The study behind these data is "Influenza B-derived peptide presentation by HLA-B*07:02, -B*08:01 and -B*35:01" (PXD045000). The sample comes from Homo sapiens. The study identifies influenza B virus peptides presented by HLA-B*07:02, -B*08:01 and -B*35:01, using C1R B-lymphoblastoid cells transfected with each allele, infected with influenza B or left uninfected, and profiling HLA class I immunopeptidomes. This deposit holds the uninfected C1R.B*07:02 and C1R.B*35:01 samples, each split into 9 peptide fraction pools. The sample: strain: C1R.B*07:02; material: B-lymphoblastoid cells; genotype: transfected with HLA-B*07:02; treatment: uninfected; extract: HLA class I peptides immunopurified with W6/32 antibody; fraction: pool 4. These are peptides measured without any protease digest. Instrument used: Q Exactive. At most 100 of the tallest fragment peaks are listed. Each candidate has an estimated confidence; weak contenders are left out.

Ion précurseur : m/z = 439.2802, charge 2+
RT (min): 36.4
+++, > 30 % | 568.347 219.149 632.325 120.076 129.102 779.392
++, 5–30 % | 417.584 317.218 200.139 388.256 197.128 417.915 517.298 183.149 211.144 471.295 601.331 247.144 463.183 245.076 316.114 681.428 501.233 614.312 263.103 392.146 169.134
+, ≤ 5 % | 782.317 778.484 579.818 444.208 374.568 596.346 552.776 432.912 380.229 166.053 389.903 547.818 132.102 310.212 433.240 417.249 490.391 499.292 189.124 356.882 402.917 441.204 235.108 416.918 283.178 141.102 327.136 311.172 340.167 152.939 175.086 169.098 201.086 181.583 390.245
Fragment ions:
  132.102 y1
  189.124 y2
  317.218 y3
  471.295 y5
  568.347 y6
  681.428 y7
  778.484 y8
  197.128 b2
  310.212 b3
  169.134 a2
  283.178 int(PGK)
  380.229 int(PPGK)
Match: VPLPPGKGL
Probability: 70%
Alternatives: VPLPPNLK [20%]; VPLPPKNI [5%]
The evidence is split between these peptides.